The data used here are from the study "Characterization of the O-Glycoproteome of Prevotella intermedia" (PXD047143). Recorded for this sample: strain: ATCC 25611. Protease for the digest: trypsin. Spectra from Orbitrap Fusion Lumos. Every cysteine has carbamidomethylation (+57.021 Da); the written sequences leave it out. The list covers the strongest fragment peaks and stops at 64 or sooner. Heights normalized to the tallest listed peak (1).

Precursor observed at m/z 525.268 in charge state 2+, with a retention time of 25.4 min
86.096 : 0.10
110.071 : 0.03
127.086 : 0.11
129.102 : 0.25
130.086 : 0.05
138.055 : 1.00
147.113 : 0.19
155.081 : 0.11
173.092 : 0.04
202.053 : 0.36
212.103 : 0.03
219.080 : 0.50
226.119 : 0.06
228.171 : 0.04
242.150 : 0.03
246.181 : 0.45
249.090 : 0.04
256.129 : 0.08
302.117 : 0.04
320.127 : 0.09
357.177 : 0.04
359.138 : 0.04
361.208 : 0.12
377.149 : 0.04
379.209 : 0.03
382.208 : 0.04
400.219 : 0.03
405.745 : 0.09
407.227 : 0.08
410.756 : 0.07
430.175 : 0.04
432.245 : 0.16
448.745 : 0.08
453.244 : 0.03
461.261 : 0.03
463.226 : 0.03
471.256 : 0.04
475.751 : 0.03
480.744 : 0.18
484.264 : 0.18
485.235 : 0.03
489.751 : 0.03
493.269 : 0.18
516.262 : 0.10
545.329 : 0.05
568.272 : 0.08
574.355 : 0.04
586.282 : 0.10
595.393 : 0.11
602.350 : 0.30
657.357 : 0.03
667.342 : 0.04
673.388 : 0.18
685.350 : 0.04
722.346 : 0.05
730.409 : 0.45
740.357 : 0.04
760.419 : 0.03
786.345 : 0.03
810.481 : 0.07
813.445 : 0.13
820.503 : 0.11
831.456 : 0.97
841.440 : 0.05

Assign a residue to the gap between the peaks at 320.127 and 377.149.
Between the peaks lies a gap of 57.022, matching glycine (G), for which the residue mass is 57.021.

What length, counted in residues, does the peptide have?
A total of 11 residues.

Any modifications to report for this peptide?
Yes, list oxidation on M2.

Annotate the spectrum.
147.113 → y1
246.181 → y2
361.208 → y3
432.245 → y4
545.329 → y5
602.350 → y6
673.388 → y7
730.409 → y8
831.456 → y9
489.751 → y10(2+)
219.080 → b2
320.127 → b3
377.149 → b4
129.102 → y1-H2O
130.086 → y1-NH3
228.171 → y2-H2O
813.445 → y9-H2O
407.227 → y9-H2O(2+)
480.744 → y10-H2O(2+)
155.081 → b2-CH4SO
256.129 → b3-CH4SO
302.117 → b3-H2O
359.138 → b4-H2O
430.175 → b5-H2O
740.357 → b9-CH4SO
786.345 → b9-H2O
493.269 → prec-CH4SO(2+)
516.262 → prec-H2O(2+)
242.150 → internal AGL
249.090 → internal M(+15.99)T
357.177 → internal GLAD
86.096 → imm. L/I

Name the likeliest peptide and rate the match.
AM(+15.99)TGAGLADVK (firm)

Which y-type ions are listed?
y1, y2, y3, y4, y5, y6, y7, y8, y9 and y10.